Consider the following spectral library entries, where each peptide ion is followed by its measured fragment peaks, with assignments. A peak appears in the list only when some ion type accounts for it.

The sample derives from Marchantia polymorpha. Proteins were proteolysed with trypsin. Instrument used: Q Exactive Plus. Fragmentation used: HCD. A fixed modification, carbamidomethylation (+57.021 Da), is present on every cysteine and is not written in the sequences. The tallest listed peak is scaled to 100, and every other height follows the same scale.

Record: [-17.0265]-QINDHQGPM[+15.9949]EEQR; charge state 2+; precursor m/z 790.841
```text
102.055 8 Imm-E
110.071 14 Imm-H
175.118 22 y1
303.175 12 y2
432.216 9 y3
563.258 15 a5
564.245 17 y9^2
591.251 15 b5
719.309 29 b6
741.352 14 y6-CH4SO
758.841 100 precursor-CH4SO^2
781.840 15 precursor-H2O^2
782.320 16 precursor-NH3^2
798.366 16 y7-CH4SO
862.368 28 y7
990.424 14 y8
```
Assignment confidence: 0.99

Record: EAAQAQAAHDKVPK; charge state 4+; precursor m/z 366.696
```text
101.071 28 Imm-Q
102.055 8 a1
110.072 13 Imm-H
129.102 38 y1-H2O
130.086 12 y1-NH3
147.113 31 y1
173.092 6 a2
183.076 12 b2-H2O
201.086 6 b2
226.154 26 y2-H2O
244.165 100 y2
254.113 14 b3-H2O
271.139 10 internal AAQ
353.207 5 y6-H2O^2
362.211 12 y6^2
382.170 9 b4-H2O
397.728 7 y7^2
433.249 22 y8^2
480.259 7 internal HDKV
488.763 17 y9-NH3^2
586.352 6 y5
588.304 5 y11-NH3^2
723.420 5 y6
```
Assignment confidence: 0.99

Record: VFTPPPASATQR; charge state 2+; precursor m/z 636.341
```text
120.081 15 Imm-F
167.116 3 internal PP-CO
169.096 2 internal PA
171.112 9 internal TP-CO
175.118 5 y1
181.096 9 internal TP-H2O
195.113 5 internal PP
199.107 6 internal TP
219.149 19 a2
247.143 26 b2
249.122 3 internal FT
330.180 2 b3-H2O
348.192 7 b3
365.695 12 y7^2
414.221 75 y8^2
462.747 100 y9^2
475.259 2 y4
504.265 12 y10-H2O^2
513.270 8 y10^2
562.292 3 y5
627.332 2 precursor-H2O^2
633.330 3 y6
730.382 31 y7
827.435 48 y8
924.487 41 y9
1025.532 11 y10
```
Assignment confidence: 0.99

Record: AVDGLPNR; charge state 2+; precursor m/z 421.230
```text
143.118 100 a2
158.091 2 y1-NH3
171.112 30 b2
175.119 19 y1
212.102 3 internal PN
215.102 4 internal VD
258.144 2 a3
272.125 2 internal VDG
286.138 8 b3
343.160 3 b4
386.214 33 y3
499.297 4 y4
556.319 45 y5
653.334 4 y6-H2O
654.319 2 y6-NH3
671.346 85 y6
```
Assignment confidence: 0.99

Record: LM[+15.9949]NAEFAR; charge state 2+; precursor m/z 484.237
```text
102.055 2 Imm-E
112.087 2 Imm-R-NH3
120.081 3 Imm-F
158.092 3 y1-NH3
175.118 11 y1
186.087 3 internal NA
197.128 13 b2-CH4SO
229.129 3 y2-NH3
246.155 7 y2
261.126 20 b2
262.085 5 internal M[+15.9949]N
311.172 2 b3-CH4SO
315.130 3 internal NAE
333.120 3 internal M[+15.9949]NA
348.155 2 internal AEF
375.168 5 b3
376.200 2 y3-NH3
393.224 18 y3
395.695 3 y7-CH4SO^2
419.177 6 y7-NH3^2
427.693 6 y7^2
446.208 2 b4
452.236 22 precursor-CH4SO^2
475.724 2 precursor-NH3^2
504.254 3 y4-H2O
522.265 22 y4
593.302 24 y5
690.318 10 y6-NH3
707.345 100 y6
790.382 13 y7-CH4SO
837.357 3 y7-NH3
854.382 12 y7
```
Assignment confidence: 0.99